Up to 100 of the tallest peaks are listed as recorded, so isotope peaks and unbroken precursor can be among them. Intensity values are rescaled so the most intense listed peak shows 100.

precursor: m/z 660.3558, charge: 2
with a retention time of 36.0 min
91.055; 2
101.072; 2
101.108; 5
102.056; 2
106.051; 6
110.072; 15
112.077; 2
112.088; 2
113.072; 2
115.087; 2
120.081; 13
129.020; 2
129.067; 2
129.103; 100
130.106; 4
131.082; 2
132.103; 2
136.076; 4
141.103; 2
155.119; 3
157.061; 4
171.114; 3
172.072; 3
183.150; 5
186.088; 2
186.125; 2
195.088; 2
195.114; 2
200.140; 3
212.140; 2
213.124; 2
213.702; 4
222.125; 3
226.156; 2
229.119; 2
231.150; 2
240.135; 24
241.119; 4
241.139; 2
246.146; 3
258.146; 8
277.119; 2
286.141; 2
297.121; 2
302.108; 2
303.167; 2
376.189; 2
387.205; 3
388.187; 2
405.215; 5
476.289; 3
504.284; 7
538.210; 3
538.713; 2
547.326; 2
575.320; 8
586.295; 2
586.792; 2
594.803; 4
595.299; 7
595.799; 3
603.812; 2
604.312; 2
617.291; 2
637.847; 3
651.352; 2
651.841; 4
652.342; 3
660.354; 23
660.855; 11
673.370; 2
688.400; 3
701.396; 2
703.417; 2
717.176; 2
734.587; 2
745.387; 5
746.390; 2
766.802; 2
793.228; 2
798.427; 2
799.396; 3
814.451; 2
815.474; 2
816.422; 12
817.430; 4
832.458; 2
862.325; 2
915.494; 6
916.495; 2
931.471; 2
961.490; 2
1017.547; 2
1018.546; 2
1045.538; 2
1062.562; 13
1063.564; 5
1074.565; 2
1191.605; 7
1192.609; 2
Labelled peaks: 132.103 is y1+, 246.146 is y2+, 303.167 is y3+, 617.291 is y6+, 745.387 is y7+, 816.422 is y8+, 915.494 is y9+, 1062.562 is y10+, 1191.605 is y11+, 258.146 is b2+, 405.215 is b3+, 504.284 is b4+, 575.320 is b5+, 703.417 is b6+, 832.458 is b7+, 1017.547 is b9+, 1074.565 is b10+, 594.803 is b11++, 229.119 is y2-NH3+, 286.141 is y3-NH3+, 799.396 is y8-NH3+, 1045.538 is y10-NH3+, 240.135 is b2-H2O+, 241.119 is b2-NH3+, 387.205 is b3-H2O+, 388.187 is b3-NH3+, 814.451 is b7-H2O+, 586.295 is b11-NH3++, 101.108 is a1+, 476.289 is a4+, 547.326 is a5+, 651.352 is precursor-H2O++, 651.841 is precursor-NH3++, 660.354 is precursor++, 376.189 is internal EFV, 101.072 is immonium Q, 102.056 is immonium E, 120.081 is immonium F, 241.139 is b2-H2O+ 13C, 586.792 is b11-NH3++ 13C, 652.342 is precursor-NH3++ 13C, 660.855 is precursor++ 13C, 746.390 is y7+ 13C, 817.430 is y8+ 13C, 916.495 is y9+ 13C, 1018.546 is b9+ 13C, 1063.564 is y10+ 13C, 1192.609 is y11+ 13C
Proposed sequence: KEFVAKEGQGNL (0.99)
Modifications: none
Molecular formula: C58H94N16O19
Monoisotopic mass: 1318.6881 Da
Precursor mass error: +6.8 ppm
Share of listed intensity explained: 49%
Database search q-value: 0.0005
Source protein: NEDD8-activating enzyme E1 regulatory subunit (NAE1, Q13564)
Residues: 312-323
Order taken from the database: G8-Q9

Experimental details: The sample under study is from Homo sapiens. Sample conditions: strain: HAP1; material: cultured cells; extract: HLA class I immunopeptides (W6/32 immunoprecipitation). Was there a digestion step? No, the peptides were measured without protease treatment. Spectra from Q Exactive HF, fragmentation method HCD.